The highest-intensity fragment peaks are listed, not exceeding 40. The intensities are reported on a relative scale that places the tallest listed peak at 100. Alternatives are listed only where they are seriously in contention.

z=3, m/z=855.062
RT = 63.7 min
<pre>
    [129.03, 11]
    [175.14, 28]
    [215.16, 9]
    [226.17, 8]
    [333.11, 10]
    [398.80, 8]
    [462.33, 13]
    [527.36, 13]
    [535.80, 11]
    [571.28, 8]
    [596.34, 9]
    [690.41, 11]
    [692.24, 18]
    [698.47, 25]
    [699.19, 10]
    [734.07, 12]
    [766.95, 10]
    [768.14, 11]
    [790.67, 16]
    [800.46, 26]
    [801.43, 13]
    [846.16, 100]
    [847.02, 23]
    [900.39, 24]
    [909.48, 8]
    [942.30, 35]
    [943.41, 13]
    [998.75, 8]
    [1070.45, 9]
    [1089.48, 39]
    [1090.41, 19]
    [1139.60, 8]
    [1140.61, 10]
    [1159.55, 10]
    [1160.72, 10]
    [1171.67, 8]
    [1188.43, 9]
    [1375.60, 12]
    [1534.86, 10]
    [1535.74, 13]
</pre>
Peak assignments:
333.11	y3
462.33	y4
692.24	y6
942.30	y8
1089.48	y9
1188.43	y10
900.39	b8
1159.55	b11
1375.60	b13
129.03	y1-H2O
1171.67	y10-NH3
226.17	b2-NH3
1070.45	b10-H2O
571.28	b11-H2O(2+)
846.16	b16-H2O(2+)
215.16	a2
943.41	y8+i
1090.41	y9+i
Leading candidate: ELREGSLDSTATDVFSYTEEGEK
Confidence: fairly high
Next best: none close
Modified residues: none
Chemical formula: C108H167N27O45
Monoisotopic mass: 2562.1609 Da
Matched intensity: 55%
Bond coverage: 8 of 22
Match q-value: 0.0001
Measured neutral mass: 2562.164 Da

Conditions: The sample was sourced from Xenopus laevis. Sample details: material: egg extract; extract: biotinylated H3.3 N-terminal tail peptide pull-down, streptavidin beads. The digest was prepared with trypsin. Acquisition details: instrument Orbitrap Fusion, fragmentation HCD. Low-resolution MS/MS; allow 0.5 m/z on fragment masses.